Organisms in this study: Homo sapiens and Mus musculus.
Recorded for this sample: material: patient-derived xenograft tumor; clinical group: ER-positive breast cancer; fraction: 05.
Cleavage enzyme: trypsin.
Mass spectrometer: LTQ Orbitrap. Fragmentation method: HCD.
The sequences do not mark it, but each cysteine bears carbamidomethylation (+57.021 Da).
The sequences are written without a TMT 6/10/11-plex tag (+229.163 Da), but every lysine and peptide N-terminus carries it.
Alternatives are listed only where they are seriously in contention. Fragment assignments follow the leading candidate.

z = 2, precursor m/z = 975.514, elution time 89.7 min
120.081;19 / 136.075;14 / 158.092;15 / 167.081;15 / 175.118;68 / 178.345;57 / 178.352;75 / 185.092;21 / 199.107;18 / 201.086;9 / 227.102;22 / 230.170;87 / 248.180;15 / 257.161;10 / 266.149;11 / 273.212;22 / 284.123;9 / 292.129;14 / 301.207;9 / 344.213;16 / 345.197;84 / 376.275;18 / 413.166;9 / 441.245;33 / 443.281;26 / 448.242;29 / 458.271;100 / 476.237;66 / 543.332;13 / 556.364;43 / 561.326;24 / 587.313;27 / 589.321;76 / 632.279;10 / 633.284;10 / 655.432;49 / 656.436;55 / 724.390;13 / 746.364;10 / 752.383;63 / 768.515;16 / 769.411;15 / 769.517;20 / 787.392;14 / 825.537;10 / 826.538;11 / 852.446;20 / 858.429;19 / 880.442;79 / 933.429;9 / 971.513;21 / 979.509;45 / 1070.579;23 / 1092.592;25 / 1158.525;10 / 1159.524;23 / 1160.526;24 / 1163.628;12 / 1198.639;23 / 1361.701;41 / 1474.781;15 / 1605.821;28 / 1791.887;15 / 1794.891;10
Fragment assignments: {"175.12": "y1 +R", "458.27": "y4 +PSV", "587.31": "y5 +E", "787.39": "y7 +AE", "858.43": "y8 +A", "971.51": "y9 +L", "1070.58": "y10 +V", "1198.64": "y11 +Q", "1361.70": "y12 +Y", "1474.78": "y13 +L", "1605.82": "y14 +M", "345.20": "b1 +D", "476.24": "b2 +M", "589.32": "b3 +L", "752.38": "b4 +Y", "880.44": "b5 +Q", "979.51": "b6 +V", "1092.59": "b7 +L", "1163.63": "b8 +A", "158.09": "y1-17", "257.16": "y2-17", "441.25": "y4-17", "448.24": "a2", "561.33": "a3", "724.39": "a4", "852.45": "a5", "167.08": "internal-PS-18", "185.09": "internal-PS", "199.11": "internal-EP-28", "201.09": "internal-AE", "227.10": "internal-EP", "292.13": "internal-YQ", "136.08": "Y immonium", "230.17": "tag ion"}
Proposed peptide: DMLYQVLAAEEPSVR (0.99)
PTMs: only the fixed ones | Chemical formula: C83[13C]4H141N20[15N]O27S | Bond coverage: 11 of 14 | Species: Mus musculus | Observed mass: 1949.013 Da | Residues the ladder does not order: A9-E10, P12-V14